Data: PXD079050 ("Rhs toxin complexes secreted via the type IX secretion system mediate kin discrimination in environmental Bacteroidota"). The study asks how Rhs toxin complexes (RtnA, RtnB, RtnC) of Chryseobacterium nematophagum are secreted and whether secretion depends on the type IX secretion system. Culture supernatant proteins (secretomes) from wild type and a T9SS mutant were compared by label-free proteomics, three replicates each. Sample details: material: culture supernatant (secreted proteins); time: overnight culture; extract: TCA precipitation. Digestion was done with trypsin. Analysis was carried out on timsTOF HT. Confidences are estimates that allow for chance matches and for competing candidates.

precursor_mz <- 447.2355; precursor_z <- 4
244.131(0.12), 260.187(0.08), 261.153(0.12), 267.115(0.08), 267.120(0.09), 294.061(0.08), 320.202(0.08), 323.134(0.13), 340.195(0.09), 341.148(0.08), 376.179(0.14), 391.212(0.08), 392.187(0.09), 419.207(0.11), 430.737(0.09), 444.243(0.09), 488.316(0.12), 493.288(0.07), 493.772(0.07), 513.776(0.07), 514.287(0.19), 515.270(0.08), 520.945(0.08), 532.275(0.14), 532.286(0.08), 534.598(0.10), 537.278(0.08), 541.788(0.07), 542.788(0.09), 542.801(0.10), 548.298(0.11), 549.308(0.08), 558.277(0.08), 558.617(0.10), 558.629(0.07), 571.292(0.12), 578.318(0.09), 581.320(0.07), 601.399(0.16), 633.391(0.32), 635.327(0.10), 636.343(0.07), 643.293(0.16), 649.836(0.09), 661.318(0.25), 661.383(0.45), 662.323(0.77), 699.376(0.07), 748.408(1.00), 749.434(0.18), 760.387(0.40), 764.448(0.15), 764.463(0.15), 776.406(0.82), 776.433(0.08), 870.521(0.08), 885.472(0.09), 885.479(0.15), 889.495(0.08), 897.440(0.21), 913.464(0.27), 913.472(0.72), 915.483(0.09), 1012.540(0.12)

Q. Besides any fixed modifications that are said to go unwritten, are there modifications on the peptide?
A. No, none.

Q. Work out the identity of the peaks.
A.
ion	m/z
y2	261.153
y3	376.179
y5	532.275
y6	661.318
y7	760.387
y8	897.440
y14 3+	558.277
b4	532.286
b6	776.406
b7	889.495
b8 2+	513.776
y2-NH3	244.131
y6-H2O	643.293
b4-H2O	514.287
b4-NH3	515.270
a6	748.408
FRPF internal	548.298

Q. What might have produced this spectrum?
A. IDFRPFIHVEGVDNK
Match confidence: secure, 99%